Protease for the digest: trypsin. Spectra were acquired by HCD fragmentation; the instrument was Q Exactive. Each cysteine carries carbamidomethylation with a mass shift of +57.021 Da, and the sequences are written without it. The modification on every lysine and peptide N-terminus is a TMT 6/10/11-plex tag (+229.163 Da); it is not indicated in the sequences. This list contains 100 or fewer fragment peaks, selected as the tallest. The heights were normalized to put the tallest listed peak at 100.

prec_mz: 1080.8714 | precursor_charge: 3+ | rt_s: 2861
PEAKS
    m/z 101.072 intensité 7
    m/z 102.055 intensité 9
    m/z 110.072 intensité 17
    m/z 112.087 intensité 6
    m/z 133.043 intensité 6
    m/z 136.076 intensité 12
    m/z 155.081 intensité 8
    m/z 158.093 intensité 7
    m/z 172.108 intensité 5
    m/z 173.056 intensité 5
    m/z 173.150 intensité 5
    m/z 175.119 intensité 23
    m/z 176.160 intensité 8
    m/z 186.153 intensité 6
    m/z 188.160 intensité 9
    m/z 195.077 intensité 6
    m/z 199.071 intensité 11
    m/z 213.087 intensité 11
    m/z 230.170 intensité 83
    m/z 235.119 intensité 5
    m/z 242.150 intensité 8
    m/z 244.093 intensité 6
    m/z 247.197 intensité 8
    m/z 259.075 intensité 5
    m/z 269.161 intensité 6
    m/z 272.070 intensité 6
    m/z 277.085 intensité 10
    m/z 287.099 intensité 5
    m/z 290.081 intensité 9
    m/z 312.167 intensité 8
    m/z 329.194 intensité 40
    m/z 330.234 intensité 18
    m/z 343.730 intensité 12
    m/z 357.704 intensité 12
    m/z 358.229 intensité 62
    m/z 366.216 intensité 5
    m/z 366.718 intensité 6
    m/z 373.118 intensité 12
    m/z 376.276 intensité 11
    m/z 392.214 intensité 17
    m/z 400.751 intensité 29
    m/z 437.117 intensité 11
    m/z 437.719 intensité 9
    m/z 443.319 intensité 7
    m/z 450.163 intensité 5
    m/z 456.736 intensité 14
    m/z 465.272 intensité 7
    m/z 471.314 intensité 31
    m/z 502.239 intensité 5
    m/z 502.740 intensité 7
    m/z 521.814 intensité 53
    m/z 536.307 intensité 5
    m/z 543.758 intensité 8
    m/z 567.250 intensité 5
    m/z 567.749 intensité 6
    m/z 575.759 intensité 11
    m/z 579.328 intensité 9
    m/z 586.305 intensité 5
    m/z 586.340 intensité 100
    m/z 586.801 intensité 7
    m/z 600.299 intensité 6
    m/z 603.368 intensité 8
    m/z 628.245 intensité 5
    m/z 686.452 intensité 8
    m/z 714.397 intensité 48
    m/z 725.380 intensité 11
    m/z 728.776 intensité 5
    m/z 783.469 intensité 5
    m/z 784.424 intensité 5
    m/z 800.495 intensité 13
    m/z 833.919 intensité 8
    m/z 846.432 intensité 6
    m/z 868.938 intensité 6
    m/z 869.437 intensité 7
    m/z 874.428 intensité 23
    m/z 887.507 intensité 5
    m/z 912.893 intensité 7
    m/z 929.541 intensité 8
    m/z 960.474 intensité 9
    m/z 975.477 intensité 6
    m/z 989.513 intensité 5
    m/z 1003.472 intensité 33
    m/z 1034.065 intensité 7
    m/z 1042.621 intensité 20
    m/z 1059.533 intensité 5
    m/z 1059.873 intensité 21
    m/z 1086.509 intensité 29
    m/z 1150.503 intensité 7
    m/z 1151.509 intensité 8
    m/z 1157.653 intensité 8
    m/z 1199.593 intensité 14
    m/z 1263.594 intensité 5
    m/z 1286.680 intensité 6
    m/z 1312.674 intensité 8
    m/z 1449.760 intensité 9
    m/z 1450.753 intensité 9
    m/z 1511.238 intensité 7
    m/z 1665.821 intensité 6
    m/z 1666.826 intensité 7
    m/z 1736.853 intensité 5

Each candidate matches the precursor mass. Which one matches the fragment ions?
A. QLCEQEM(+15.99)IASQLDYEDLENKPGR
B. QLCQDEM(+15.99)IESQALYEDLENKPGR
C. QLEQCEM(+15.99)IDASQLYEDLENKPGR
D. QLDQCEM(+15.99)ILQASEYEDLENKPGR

Choose D, QLDQCEM(+15.99)ILQASEYEDLENKPGR. Count of matched b and y ions: 17 for A, 22 for B, 17 for C and 27 for D.

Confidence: 99%
Peak identities: 175.119 y1, 329.194 y3, 686.452 y4, 343.730 y4^2, 800.495 y5, 400.751 y5^2, 929.541 y6, 465.272 y6^2, 1042.621 y7, 521.814 y7^2, 1157.653 y8, 579.328 y8^2, 1286.680 y9, 1449.760 y10, 725.380 y10^2, 1665.821 y12, 1736.853 y13, 868.938 y13^2, 989.513 y15^2, 358.229 b1, 471.314 b2, 586.340 b3, 714.397 b4, 874.428 b5, 1003.472 b6, 1150.503 b7, 1263.594 b8, 158.093 y1-NH3, 312.167 y3-NH3, 783.469 y5-NH3, 1086.509 b7-CH4SO, 1199.593 b8-CH4SO, 1312.674 b9-CH4SO, 330.234 a1, 443.319 a2, 846.432 a5, 975.477 a6, 1059.533 prec-CH4SO^3, 155.081 int. PG, 242.150 int. LQ, 244.093 int. DQ, 259.075 int. EM(+15.99)-H2O, 272.070 int. CE-H2O, 277.085 int. EM(+15.99), 290.081 int. CE, 437.117 int. CEM(+15.99), 101.072 imm. Q, 102.055 imm. E, 112.087 imm. R-NH3, 133.043 imm. C(cam), 136.076 imm. Y, 230.170 tag ion, 869.437 y13^2 13C, 1151.509 b7 13C, 1450.753 y10 13C, 1666.826 y12 13C